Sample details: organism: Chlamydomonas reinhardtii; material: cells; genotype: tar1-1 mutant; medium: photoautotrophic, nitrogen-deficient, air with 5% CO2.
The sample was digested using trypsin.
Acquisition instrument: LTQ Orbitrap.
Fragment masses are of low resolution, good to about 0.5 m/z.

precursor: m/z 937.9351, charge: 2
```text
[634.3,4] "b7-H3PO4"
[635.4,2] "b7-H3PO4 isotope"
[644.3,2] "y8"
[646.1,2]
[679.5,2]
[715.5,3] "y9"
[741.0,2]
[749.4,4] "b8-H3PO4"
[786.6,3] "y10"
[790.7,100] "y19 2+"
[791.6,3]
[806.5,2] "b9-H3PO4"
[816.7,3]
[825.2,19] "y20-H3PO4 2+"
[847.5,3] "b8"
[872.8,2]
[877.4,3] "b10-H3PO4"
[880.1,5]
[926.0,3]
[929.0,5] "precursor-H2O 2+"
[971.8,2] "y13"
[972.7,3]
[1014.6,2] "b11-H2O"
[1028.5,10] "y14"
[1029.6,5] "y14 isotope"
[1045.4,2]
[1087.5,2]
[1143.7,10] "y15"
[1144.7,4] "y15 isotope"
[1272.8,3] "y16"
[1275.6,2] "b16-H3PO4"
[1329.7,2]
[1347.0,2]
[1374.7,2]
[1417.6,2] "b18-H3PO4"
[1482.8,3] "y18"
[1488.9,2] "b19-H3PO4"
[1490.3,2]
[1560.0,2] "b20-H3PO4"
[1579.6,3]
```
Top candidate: GAS[+79.9663]PPLEDGAGGAAAAAAAAAK (prob. 0.99)
Calculated mass: 1873.8571 Da | Precursor mass error: -0.8 ppm | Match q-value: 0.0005 | Stretches of unproven order: G1-S3, P5-L6, A10-G12, A15-K22